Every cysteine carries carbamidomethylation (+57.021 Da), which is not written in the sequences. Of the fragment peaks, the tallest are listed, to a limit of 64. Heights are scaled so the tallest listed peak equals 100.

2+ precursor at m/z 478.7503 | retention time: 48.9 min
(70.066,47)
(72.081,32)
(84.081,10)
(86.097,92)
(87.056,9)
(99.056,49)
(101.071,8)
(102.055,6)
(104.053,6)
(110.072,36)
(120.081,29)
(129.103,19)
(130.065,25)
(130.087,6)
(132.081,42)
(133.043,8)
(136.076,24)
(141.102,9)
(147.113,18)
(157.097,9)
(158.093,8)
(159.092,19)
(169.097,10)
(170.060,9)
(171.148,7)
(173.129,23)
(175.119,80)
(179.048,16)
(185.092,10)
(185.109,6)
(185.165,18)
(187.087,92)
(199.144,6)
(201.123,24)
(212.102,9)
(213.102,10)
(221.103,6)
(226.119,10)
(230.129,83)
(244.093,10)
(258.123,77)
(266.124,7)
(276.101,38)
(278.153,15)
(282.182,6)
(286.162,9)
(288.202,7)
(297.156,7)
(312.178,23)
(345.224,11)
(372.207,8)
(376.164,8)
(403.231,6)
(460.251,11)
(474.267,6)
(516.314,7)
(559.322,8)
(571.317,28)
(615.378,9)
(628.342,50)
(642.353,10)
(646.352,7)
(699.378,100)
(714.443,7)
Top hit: AWAGPALDR
Estimated confidence: 0.99
Mods: none; Formula: C43H65N13O12; Error: -1.6 ppm; Share of listed intensity explained: 46%; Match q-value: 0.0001; Source protein: Retinitis pigmentosa 1-like 1 protein (Rp1l1, Q8CGM2)
Peak assignments: 70.066: imm. P, 86.097: imm. L/I, 141.102: int PA-CO, 158.093: y1-NH3, 159.092: imm. W, 169.097: int PA, 175.119: y1, 226.119: int AGP, 230.129: a2, 258.123: b2, 282.182: int PAL, 286.162: y5^2, 297.156: int AGPA, 403.231: y3, 474.267: y4, 571.317: y5, 628.342: y6, 699.378: y7

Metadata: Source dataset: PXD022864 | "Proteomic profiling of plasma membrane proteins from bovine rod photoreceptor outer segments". Organisms in this study: Bos taurus and Mus musculus. Sample conditions: material: retina serial section; section number: 3. Enzymatic digestion was performed using trypsin. The instrument in this experiment was Q Exactive HF; ions were fragmented by HCD.